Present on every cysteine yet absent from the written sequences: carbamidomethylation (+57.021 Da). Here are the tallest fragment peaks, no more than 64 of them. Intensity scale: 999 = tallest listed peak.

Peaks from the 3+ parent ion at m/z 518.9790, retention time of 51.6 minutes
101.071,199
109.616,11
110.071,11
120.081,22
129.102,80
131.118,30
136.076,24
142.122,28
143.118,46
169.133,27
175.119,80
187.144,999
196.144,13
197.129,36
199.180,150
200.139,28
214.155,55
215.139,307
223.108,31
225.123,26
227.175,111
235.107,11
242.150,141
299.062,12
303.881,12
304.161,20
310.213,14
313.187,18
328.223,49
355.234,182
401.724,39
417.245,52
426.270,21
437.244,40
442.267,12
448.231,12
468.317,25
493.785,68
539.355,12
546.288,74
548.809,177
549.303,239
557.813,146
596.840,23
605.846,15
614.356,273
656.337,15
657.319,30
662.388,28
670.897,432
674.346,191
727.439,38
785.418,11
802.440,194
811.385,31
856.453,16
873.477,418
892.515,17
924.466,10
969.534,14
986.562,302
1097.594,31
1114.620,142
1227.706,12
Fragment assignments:
175.12 → y1 +R
304.16 → y2 +E
417.25 → y3 +L
546.29 → y4 +E
674.35 → y5 +Q
802.44 → y6 +K
401.72 → y6^2
873.48 → y7 +A
437.24 → y7^2
986.56 → y8 +I
493.79 → y8^2
1114.62 → y9 +Q
557.81 → y9^2
1227.71 → y10 +L
614.36 → y10^2
670.90 → y11^2 +L
727.44 → y12^2 +L
215.14 → b2 +TL
328.22 → b3 +L
656.34 → y5-18
657.32 → y5-17
785.42 → y6-17
856.45 → y7-17
969.53 → y8-17
1097.59 → y9-17
548.81 → y9-18^2
549.30 → y9-17^2
605.85 → y10-17^2
662.39 → y11-17^2
197.13 → b2-18
310.21 → b3-18
187.14 → a2
199.18 → internal LL-28
200.14 → internal AK
214.16 → internal LQ-28
227.18 → internal LL
242.15 → internal LQ
313.19 → internal QIA
355.23 → internal LLQ
426.27 → internal LQIA
468.32 → internal LLLQ
101.07 → imm. Q
Best hit: TLLLQIAKQELER
Estimated confidence: 0.99
Not ruled out: none found
Elemental formula: C69H123N19O21 | Calculated monoisotopic mass: 1553.9141 Da | Share of listed intensity explained: 92% | Bond coverage: 12 of 12 | Protein: Troponin I, cardiac muscle (TNNI3, P19429) | Residues: 51-63 | Organism: Homo sapiens | Order not shown by the fragments: none

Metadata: Material from Homo sapiens was analysed. Sample conditions: material: right atrium biopsy; clinical group: mitral valve regurgitation; fraction: 5. Proteolysis: trypsin. The spectra come from Q Exactive, and fragmentation was by HCD.